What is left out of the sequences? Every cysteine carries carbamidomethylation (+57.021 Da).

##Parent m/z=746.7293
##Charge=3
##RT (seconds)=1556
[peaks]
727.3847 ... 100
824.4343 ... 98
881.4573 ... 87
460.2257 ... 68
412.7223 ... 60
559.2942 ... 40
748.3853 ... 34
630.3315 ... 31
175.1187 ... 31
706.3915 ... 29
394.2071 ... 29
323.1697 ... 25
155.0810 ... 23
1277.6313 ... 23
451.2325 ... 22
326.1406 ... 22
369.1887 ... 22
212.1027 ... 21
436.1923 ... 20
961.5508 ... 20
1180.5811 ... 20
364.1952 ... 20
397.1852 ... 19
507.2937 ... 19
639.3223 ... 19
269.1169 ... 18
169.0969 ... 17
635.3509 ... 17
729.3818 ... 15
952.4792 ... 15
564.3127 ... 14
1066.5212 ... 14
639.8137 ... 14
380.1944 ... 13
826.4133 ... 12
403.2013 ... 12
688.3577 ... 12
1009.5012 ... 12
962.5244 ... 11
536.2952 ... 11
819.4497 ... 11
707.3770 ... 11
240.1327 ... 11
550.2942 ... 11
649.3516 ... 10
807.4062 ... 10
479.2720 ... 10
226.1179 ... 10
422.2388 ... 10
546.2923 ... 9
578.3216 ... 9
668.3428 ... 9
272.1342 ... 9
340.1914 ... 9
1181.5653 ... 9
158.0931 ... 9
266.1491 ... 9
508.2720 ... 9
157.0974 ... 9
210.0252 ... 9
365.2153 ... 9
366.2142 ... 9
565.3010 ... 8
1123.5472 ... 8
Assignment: GVVGPGPAAIAAPGGGGAGPPAVGGGGGR
Chance of being right: 0.99
Modifications: none
Calculated mass: 2237.1665 Da
Mass error: -0.2 ppm
Intensity explained: 70%
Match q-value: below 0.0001
Protein: Oxysterol-binding protein 1 (Osbp, Q3B7Z2)
Location: 8-36
Protein's organism: Mus musculus
Residues the ladder does not order: G1-V2, V3-P7, I10-A12, G15-A18
Matched peaks: 175.1187 y1 +R; 403.2013 y5; 460.2257 y6 +G; 559.2942 y7 +V; 630.3315 y8 +A; 727.3847 y9 +P; 364.1952 y9^2; 824.4343 y10 +P; 412.7223 y10^2; 881.4573 y11 +G; 1123.5472 y15; 1180.5811 y16 +G; 1277.6313 y17 +P; 639.3223 y17^2; 157.0974 b2 +GV; 564.3127 b7; 635.3509 b8 +A; 706.3915 b9 +A; 961.5508 b12 +IAA; 158.0931 y1-NH3; 272.1342 y3-NH3; 807.4062 y10-NH3; 155.0810 GP internal; 169.0969 PA internal; 212.1027 GPG internal; 226.1179 GPA internal; 240.1327 PAA internal; 266.1491 PPA internal; 323.1697 PGPA internal; 365.2153 PPAV internal; 394.2071 PGPAA internal; 397.1852 PGGGGA internal; 422.2388 PPAVG internal; 507.2937 PGPAAI internal

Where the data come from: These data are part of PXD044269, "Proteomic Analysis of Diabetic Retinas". organism=Mus musculus. Recorded for this sample: strain: C57BL/6J; material: retina; extract: global proteome (no glycan enrichment). Protease used: trypsin. Note that the data were acquired on LTQ Orbitrap Velos with HCD fragmentation.